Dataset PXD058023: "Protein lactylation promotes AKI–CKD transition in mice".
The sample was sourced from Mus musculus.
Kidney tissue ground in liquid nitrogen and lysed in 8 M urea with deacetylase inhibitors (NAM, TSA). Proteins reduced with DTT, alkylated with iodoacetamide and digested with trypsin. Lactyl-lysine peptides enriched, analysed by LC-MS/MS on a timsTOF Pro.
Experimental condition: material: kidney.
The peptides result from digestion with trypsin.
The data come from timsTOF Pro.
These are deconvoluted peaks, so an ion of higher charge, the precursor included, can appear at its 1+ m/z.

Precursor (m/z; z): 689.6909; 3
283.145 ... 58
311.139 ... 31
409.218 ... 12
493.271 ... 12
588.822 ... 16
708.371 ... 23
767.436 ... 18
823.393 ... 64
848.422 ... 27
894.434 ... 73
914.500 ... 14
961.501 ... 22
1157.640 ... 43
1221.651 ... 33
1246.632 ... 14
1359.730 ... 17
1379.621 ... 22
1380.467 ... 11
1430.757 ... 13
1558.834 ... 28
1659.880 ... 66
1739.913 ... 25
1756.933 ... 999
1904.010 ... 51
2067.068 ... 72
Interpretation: YFPTQALNFAFKDK[hydroxyisobutyryl]YK
Match confidence: 50%
Also possible: YFPTQALNFAFK[hydroxyisobutyryl]DKYK (prob. 40%)
Same sequence; the site is what is uncertain.
Fragment ions (top candidate):
283.15: a2
311.14: b2
493.27: y7(2+)
767.44: y5
914.50: y6
1246.63: y9
1359.73: y10
1430.76: y11
1558.83: y12
1659.88: y13
1739.91: b14-H2O
1756.93: y14
1904.01: y15
2067.07: parent